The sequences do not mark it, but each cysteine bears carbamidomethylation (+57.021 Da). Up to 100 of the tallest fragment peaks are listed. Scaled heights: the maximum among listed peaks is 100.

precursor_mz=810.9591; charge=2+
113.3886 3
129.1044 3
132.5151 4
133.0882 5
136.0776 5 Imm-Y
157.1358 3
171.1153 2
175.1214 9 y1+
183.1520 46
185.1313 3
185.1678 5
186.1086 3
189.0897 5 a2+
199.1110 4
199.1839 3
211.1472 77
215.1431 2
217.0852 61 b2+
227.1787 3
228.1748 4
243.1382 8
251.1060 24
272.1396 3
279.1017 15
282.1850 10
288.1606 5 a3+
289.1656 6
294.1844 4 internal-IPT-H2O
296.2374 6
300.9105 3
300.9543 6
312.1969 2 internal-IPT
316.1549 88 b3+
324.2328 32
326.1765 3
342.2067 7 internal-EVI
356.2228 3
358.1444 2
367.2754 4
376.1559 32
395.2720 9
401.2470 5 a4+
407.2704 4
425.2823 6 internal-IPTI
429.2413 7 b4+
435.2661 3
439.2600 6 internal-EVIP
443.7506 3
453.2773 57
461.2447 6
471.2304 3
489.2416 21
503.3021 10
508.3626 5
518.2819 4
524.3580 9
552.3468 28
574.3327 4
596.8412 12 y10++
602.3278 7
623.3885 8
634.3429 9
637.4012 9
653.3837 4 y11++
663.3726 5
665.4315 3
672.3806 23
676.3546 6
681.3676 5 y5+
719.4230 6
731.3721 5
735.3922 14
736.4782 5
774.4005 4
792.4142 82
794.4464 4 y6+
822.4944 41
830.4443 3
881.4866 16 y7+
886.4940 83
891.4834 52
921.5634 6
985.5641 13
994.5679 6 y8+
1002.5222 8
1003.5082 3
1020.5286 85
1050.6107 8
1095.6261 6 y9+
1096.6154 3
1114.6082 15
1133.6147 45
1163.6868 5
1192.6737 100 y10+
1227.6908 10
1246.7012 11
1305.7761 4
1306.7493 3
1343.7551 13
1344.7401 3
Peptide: SEVIPTISLTEIYR
Certainty: 99%
Mods: none
Formula: C73H121N17O24
Intensity explained: 25%
Protein match: ATP-dependent RecD2 DNA helicase (recD2, A0A1D2LFR3)
Protein's organism: Brochothrix thermosphacta
Neutral mass: 1619.904 Da
Order not fixed by the main ion series: S1-E2, T10-Y13
Another precursor seems to contribute: DYPLIEVGTMTLNR/2 at m/z 811.43, with b2+ 279.1017, y2+ 289.1656, b3+ 376.1559, b4+ 489.2416, y4+ 503.3021, b5+ 602.3278, y5+ 634.3429, b6+ 731.3721, y6+ 735.3922, y7+ 792.4142, b7+ 830.4443, y8+ 891.4834, y9+ 1020.5286, y10+ 1133.6147, y11+ 1246.7012, y12+ 1343.7551

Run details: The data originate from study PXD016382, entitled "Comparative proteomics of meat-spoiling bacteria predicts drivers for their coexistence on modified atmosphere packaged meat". Cells lysed in 8 M urea by bead beating, reduced (DTT), alkylated (chloroacetamide), trypsin digested, desalted; nanoLC C18 50 min gradient on Q Exactive HF-X, DDA, HCD, positive mode, label-free quantification. Recorded for this sample: material: bacterial cells; medium: meat simulation medium; time: exponential growth phase. Digestion: trypsin. Tandem mass spectra were obtained on Q Exactive HF-X by means of HCD fragmentation.